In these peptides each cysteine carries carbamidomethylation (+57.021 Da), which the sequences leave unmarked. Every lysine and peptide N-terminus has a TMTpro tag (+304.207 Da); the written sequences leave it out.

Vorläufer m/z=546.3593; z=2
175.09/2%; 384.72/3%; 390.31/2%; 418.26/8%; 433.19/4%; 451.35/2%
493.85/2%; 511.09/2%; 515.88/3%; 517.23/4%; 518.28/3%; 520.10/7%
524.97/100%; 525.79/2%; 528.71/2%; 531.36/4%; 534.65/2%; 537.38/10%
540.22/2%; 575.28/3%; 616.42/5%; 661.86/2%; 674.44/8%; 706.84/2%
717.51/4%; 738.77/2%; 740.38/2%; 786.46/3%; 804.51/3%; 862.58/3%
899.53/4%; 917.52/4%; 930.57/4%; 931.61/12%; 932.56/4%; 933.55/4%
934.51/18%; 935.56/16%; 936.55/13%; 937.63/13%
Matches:
* IVVTSLR 98%
Mods: only the fixed ones
Molecular formula: C43[13C]7H91N11[15N]2O13
Monoisotopic mass: 1090.7035 Da
Share of listed intensity explained: 21%
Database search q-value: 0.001
Order taken from the database: none
Assigned peaks: 175.09: y1; 390.31: a1; 418.26: b1; 517.23: b2; 537.38: prec-18^2; 575.28: y5; 616.42: b3; 674.44: y6; 717.51: b4; 786.46: b5-18; 804.51: b5; 899.53: b6-18; 917.52: b6

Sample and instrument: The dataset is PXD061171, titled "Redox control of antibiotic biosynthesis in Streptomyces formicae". The sample material stems from Streptomyces formicae. Experimental condition: material: whole-cell biomass; medium: SFM agar; time: 5 days growth. Cleaved with trypsin. Mass spectrometer Orbitrap Eclipse, fragmentation CID. Expect fragment mass errors of up to 0.5 m/z.